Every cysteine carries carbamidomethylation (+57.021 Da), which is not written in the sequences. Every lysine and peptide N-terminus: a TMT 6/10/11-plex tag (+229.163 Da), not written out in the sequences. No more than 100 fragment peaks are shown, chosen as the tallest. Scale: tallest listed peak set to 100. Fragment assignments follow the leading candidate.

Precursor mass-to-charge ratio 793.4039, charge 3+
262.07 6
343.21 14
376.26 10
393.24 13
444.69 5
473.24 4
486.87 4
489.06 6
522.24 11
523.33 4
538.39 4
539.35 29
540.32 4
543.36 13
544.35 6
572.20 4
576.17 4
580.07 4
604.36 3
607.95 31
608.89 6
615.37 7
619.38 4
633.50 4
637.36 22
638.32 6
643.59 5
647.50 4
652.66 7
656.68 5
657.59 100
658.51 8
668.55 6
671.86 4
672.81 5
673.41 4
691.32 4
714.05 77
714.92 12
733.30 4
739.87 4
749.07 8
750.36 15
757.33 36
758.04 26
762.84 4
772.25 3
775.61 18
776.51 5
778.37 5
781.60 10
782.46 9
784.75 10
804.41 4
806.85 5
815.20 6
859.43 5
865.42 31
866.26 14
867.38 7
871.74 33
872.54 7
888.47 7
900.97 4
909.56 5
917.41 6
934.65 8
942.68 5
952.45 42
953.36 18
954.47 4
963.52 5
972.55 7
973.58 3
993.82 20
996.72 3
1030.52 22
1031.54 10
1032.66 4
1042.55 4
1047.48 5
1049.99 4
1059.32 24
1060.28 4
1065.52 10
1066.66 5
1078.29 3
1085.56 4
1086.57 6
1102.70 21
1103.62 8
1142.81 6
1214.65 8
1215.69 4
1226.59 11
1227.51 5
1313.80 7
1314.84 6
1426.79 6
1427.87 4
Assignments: y3+ = 393.24; y4+ = 522.24; y5+ = 637.36; y6+ = 750.36; y7+ = 865.42; y8+ = 952.45; y9+ = 1065.52; y11++ = 647.50; b4+ = 615.37; b6+ = 859.43; b7+ = 972.55; b8+ = 1085.56; b8++ = 543.36; b9+ = 1214.65; b9++ = 607.95; b10+ = 1313.80; b10++ = 657.59; b11+ = 1426.79; b11++ = 714.05; b12++ = 757.33; b14++ = 871.74; b16++ = 993.82; b17++ = 1059.32; b18++ = 1102.70; y4+ M+1 = 523.33; y7+ M+1 = 866.26; y8+ M+1 = 953.36; b7+ M+1 = 973.58; y9+ M+1 = 1066.66; b9+ M+1 = 1215.69; b10+ M+1 = 1314.84; b11+ M+1 = 1427.87
Assignment: GQTVEDLLEVLSDIDEMSR (prob. 0.99)
PTMs: only the fixed ones | Chemical formula: C97[13C]4H169N24[15N]O38S | Theoretical neutral mass: 2377.1886 Da | Precursor error: +0.6 ppm | Bonds covered: 14 of 18 | Protein match: Integrator complex subunit 1 (INTS1, Q8N201) | Taxon: Homo sapiens | Measured neutral mass: 2377.190 Da

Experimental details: The sample under study is from Homo sapiens. Enzyme used for proteolysis: trypsin. MS instrument: Orbitrap Fusion | fragmentation: CID. Fragment masses are of low resolution, good to about 0.5 m/z.